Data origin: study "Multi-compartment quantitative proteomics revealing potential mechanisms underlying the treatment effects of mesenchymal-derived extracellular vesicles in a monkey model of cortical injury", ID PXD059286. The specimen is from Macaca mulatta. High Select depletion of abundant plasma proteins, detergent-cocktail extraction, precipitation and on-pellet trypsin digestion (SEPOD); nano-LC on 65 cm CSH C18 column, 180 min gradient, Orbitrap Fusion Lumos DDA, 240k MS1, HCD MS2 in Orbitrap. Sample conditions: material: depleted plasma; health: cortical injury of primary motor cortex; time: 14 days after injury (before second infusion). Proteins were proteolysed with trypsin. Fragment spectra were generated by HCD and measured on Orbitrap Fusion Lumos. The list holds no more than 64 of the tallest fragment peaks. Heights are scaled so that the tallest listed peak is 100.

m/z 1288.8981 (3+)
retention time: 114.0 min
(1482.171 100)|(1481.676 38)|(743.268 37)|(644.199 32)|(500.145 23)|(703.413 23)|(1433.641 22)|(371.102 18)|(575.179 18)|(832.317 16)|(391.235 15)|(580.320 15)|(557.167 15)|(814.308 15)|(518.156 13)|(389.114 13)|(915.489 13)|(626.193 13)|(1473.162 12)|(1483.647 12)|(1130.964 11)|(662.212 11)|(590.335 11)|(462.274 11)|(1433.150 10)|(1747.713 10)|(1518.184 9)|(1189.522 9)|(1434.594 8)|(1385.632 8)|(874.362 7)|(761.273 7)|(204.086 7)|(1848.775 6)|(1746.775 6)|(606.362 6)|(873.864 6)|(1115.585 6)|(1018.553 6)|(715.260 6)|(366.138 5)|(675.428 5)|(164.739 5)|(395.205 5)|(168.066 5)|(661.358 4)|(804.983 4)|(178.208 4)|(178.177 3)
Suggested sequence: unidentified
Precursor neutral mass: 3863.672 Da